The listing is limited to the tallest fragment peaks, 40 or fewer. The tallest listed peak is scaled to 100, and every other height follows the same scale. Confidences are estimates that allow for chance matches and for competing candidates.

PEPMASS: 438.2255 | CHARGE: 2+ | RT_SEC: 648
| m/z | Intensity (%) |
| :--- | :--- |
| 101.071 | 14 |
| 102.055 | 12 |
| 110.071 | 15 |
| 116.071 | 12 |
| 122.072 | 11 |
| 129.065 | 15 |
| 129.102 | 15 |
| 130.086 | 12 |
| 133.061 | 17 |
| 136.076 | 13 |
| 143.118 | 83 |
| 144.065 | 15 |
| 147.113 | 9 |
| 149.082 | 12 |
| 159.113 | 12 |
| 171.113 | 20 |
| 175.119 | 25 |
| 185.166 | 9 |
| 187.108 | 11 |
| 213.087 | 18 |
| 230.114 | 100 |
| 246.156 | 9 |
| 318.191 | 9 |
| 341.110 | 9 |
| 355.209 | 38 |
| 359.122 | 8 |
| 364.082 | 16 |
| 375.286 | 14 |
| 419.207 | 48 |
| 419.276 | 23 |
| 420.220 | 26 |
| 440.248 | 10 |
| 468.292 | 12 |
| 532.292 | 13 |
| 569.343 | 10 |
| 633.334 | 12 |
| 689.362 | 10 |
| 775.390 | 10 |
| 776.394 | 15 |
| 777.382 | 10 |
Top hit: AGNTLPM[Oxidation]R
Estimated probability: 0.99
Modified residues: oxidation on M7 | Molecular formula: C35H62N12O12S | Theoretical neutral mass: 874.4331 Da | Mass error: +3.8 ppm | Backbone bonds with an ion: 5 of 7 | Observed mass: 874.436 Da | Residues the ladder does not order: A1-G2, P6-M7
Interpreted peaks: 101.07 (a2); 129.07 (b2); 175.12 (y1); 355.21 (y3-CH4SO); 419.21 (y3); 468.29 (y4-CH4SO); 532.29 (y4); 569.34 (y5-CH4SO); 633.33 (y5)

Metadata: Enzyme used for proteolysis: trypsin. The measurements used Orbitrap Exploris 240 as the mass spectrometer and HCD for fragmentation.